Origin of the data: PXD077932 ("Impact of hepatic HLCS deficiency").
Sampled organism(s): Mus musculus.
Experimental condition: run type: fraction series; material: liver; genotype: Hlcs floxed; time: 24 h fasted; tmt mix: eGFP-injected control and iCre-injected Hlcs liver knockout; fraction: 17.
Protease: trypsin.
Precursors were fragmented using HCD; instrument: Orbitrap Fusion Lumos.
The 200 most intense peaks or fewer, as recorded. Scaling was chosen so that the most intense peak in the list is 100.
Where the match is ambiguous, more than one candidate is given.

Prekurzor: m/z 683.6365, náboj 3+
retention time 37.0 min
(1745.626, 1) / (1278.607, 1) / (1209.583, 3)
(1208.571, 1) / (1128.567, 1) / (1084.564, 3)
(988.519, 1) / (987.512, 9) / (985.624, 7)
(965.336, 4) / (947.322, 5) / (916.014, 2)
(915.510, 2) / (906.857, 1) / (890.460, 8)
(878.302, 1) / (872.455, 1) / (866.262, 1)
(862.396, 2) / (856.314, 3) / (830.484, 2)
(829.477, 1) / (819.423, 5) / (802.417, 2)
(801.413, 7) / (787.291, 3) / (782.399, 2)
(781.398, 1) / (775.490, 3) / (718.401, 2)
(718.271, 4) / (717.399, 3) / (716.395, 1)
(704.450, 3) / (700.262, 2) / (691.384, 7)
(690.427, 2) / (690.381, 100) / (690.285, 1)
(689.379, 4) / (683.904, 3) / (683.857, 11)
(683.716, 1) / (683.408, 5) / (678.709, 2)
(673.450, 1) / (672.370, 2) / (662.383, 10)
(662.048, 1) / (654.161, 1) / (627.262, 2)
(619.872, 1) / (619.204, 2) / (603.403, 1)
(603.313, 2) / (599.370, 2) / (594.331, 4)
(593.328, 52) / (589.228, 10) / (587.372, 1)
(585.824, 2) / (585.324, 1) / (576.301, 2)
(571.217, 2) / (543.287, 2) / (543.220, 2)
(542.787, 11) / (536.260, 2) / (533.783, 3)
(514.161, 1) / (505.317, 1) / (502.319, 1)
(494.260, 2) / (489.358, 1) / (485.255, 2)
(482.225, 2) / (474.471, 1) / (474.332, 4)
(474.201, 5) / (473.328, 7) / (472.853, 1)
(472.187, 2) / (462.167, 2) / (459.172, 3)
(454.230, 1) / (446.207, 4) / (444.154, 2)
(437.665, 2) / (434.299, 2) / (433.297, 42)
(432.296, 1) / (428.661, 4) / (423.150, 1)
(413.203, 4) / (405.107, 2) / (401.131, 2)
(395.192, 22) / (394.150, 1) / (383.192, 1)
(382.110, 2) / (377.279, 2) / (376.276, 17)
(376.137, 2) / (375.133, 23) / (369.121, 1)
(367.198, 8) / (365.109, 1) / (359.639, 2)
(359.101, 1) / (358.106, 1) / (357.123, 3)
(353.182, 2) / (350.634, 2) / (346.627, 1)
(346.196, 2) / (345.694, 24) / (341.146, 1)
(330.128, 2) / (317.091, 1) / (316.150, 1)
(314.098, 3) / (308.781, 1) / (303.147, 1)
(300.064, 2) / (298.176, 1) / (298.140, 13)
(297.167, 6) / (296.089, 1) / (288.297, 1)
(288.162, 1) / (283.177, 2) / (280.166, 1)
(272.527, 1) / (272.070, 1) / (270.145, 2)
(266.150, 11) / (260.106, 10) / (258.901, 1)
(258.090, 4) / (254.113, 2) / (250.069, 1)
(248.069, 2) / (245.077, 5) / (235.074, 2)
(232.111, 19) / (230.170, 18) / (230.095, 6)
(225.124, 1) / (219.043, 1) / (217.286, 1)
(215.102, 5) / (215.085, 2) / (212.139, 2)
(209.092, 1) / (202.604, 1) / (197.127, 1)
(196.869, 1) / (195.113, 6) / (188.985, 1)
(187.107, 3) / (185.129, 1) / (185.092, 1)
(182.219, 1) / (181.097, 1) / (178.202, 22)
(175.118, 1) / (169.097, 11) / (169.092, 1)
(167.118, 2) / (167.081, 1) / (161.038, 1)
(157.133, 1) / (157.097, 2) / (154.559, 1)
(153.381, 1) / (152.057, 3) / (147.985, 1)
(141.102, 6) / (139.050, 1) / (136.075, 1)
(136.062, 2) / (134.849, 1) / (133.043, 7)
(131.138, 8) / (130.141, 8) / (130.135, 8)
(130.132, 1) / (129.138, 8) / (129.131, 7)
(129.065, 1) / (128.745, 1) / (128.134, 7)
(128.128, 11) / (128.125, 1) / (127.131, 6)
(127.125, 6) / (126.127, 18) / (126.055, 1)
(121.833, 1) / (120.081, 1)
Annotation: y1 +K[TMT6plex] at 376.276; y2 +G at 433.297; y3 +C[Carbamidomethyl] at 593.328; y3^2+ at 297.167; y4 +P at 690.381; y4^2+ at 345.694; y5 +E at 819.423; y6 +A at 890.460; y7 +P at 987.512; y7^2+ at 494.260; y8 +P at 1084.564; y8^2+ at 542.787; b2 +C[Carbamidomethyl]V at 260.106; b3 +D at 375.133; b4 +V at 474.201; b5 +D at 589.228; b6 +E at 718.271; b7 +C[Carbamidomethyl] at 878.302; b8 +S at 965.336; y3-NH3 at 576.301; y4-H2O at 672.370; y5-H2O at 801.413; y6-H2O at 872.455; y7-H2O^2+ at 485.255; y8-H2O^2+ at 533.783; b3-H2O at 357.123; b5-H2O at 571.217; b6-H2O at 700.262; b8-H2O at 947.322; a1 at 133.043; a2 at 232.111; a4 at 446.207; internal PA-CO at 141.102; internal SP-CO at 157.097; internal SP-H2O at 167.081; internal PP-CO at 167.118; internal PA at 169.097; internal SP at 185.092; internal VD-CO at 187.107; internal PP at 195.113; internal VD at 215.102; internal PC[Carbamidomethyl]-CO at 230.095; internal DE at 245.077; internal C[Carbamidomethyl]S at 248.069; internal PC[Carbamidomethyl] at 258.090; internal PPA at 266.150; internal PAE at 298.140; internal DVD at 330.128; internal SPPA at 353.182; internal PPAE at 395.192; internal DEC[Carbamidomethyl] at 405.107; internal EPC[Carbamidomethyl]G at 444.154; internal DVDE at 459.172; intact tag at 230.170; reporter at 126.127; reporter at 127.125; reporter at 127.131; reporter at 128.125; reporter at 128.128; reporter at 128.134; reporter at 129.131; reporter at 129.138; reporter at 130.132; reporter at 130.135; reporter at 130.141; reporter at 131.138; y4^2+ M+1 at 346.196; b3 M+1 at 376.137; y1 M+1 at 377.279; y2 M+1 at 434.299; y8^2+ M+1 at 543.287; y3 M+1 at 594.331; y4 M+1 at 691.384; y5-H2O M+1 at 802.417; y7 M+1 at 988.519
Call: C[Carbamidomethyl]VDVDEC[Carbamidomethyl]SPPAEPC[Carbamidomethyl]GK[TMT6plex]
ID confidence: 99%
Precursor mass error: +1.2 ppm; Intensity explained: 71%; Protein match: Fibulin-1 (Fbln1, Q08879); Precursor neutral mass: 2047.888 Da